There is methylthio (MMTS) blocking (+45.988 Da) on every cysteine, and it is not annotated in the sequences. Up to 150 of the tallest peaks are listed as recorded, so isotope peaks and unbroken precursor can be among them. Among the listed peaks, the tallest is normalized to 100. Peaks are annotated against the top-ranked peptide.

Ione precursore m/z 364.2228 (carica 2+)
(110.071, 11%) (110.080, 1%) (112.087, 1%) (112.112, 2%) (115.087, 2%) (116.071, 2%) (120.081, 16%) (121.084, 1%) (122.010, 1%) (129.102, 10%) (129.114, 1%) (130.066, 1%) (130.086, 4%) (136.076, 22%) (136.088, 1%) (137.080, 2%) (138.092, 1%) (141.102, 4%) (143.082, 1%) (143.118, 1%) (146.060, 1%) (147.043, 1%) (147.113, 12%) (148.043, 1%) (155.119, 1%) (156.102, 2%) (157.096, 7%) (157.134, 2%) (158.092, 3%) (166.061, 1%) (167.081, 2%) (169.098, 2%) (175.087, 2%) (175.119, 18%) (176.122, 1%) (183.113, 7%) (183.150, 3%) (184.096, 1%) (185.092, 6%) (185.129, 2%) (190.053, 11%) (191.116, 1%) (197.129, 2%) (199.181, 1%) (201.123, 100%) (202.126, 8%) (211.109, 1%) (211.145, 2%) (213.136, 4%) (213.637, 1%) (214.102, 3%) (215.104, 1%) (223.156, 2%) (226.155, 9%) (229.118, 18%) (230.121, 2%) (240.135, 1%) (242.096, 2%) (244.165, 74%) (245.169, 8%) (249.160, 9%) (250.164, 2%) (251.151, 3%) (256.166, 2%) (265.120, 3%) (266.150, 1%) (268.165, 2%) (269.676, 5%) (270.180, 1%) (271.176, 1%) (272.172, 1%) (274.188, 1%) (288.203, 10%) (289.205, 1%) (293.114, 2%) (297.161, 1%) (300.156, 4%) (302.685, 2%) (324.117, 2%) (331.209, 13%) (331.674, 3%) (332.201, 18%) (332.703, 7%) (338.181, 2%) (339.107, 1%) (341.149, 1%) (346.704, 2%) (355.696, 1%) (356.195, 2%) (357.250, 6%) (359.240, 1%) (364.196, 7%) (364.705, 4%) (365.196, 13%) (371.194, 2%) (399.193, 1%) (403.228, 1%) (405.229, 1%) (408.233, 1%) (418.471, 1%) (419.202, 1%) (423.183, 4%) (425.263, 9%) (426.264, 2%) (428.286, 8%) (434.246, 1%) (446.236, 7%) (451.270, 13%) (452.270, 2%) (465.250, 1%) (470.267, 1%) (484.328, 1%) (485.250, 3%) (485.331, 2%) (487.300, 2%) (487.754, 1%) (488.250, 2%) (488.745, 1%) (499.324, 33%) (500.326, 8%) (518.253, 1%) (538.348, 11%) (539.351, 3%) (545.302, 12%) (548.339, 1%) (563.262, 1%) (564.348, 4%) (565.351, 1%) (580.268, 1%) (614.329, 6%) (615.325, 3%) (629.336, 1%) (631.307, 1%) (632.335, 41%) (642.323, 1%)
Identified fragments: [(115.087, "int AA-CO"), (129.102, "y1-H2O"), (130.086, "y1-NH3"), (143.082, "int AA"), (147.113, "y1"), (157.134, "int LA-CO"), (183.150, "int IP-CO"), (185.129, "int LA"), (201.123, "a2"), (202.126, "a2 isotope"), (211.109, "b2-H2O"), (211.145, "int IP"), (226.155, "y2-H2O"), (229.118, "b2"), (230.121, "b2 isotope"), (244.165, "y2"), (245.169, "y2 isotope"), (256.166, "int LAA"), (300.156, "b3"), (357.250, "y3"), (371.194, "b4"), (428.286, "y4"), (499.324, "y5"), (500.326, "y5 isotope")]
Call: DLAAIPK - highly likely, 95%
Modified residues: none; Calculated mass: 726.4276 Da; Precursor mass error: +4.7 ppm; Residues the ladder does not order: D1-L2

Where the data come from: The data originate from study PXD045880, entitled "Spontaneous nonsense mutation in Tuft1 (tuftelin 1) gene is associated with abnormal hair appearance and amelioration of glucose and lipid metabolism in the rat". Species sampled: Rattus norvegicus. Sample conditions: strain: BXH6 recombinant inbred; material: liver; genotype: Tuft1 nonsense mutant. Enzymatic digestion was performed using trypsin. Spectra from Orbitrap Exploris 480, fragmentation method HCD.